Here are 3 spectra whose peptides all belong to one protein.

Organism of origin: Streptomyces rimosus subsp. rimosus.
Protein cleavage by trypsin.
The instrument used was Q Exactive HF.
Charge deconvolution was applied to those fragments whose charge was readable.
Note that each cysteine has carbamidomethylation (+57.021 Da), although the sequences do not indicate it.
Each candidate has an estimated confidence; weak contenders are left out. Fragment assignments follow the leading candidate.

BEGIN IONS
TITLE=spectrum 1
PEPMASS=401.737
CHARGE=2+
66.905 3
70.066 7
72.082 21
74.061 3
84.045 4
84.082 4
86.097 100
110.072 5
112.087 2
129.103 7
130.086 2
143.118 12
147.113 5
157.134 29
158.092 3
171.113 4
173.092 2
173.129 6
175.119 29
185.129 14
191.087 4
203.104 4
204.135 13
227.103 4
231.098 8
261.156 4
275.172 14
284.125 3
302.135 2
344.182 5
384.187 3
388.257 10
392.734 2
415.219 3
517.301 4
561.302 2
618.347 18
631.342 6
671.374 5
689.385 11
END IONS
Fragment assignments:
86.097 → imm(L/I)
157.134 → a2
618.347 → y6
185.129 → b2
275.172 → y3
204.135 → y2
689.385 → y7
388.257 → y4
231.098 → internal-TE
129.103 → y1-H2O
344.182 → internal-TEL
147.113 → y1
671.374 → y7-H2O
517.301 → y5
84.082 → imm(K-NH3)
84.045 → imm(E-H2O)
203.104 → internal-TE-CO
74.061 → imm(T)
284.125 → internal-ATE-H2O
415.219 → b4
302.135 → internal-ATE
130.086 → y1-NH3
392.734 → prec-H2O++
173.092 → internal-AT
Peptide: LATELAGK (confident, 99%)

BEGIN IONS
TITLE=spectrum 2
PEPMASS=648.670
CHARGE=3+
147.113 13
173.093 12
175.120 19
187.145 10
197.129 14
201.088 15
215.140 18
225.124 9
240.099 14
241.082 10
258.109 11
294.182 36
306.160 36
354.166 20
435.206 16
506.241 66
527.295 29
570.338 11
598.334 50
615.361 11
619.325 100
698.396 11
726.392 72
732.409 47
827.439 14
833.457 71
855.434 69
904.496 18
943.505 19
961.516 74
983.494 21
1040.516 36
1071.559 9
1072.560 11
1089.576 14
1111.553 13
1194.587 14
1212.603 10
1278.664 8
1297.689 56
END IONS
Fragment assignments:
619.325 → y5
961.516 → y9
726.392 → b6
833.457 → y7
855.434 → b7
506.241 → y4
598.334 → b5
732.409 → y6
306.160 → y2
1040.516 → b9
527.295 → b4
983.494 → b8
943.505 → y9-H2O
175.120 → y1
904.496 → y8
215.140 → internal-TL
435.206 → y3
201.088 → internal-EA
1089.576 → y10
827.439 → a7
1194.587 → b11-H2O
197.129 → internal-TL-H2O
240.099 → internal-QE-H2O
1111.553 → b10
173.093 → internal-AT
258.109 → internal-QE
570.338 → a5
698.396 → a6
1072.560 → y10-H2O M+1
187.145 → internal-TL-CO
1212.603 → b11
1071.559 → y10-H2O
Peptide: LRQEAQEQGATLIAEMR (confident, 99%)

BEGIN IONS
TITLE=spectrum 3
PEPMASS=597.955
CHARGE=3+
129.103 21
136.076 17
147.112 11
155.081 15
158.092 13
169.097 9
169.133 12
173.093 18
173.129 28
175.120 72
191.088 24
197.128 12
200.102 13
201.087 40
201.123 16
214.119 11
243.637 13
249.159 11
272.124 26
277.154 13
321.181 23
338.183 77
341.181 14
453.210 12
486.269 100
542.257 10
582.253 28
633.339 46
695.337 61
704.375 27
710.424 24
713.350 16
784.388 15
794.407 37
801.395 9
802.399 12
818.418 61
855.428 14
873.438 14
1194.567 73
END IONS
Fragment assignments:
338.183 → y2
175.120 → y1
695.337 → y5
201.087 → b2
794.407 → y6
582.253 → y4
272.124 → b3
173.093 → a2
136.076 → imm(Y)
158.092 → y1-NH3
453.210 → y3
542.257 → b6
Peptide: AEAAQAEAQQVLEDYR (confident, 99%)

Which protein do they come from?
ATP synthase subunit b (atpF, A0ABY3YYV7).

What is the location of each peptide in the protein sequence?
AEAAQAEAQQVLEDYR (63-78), LRQEAQEQGATLIAEMR (91-107), LATELAGK (143-150).

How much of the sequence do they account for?
41 of the 188 residues, or 22%.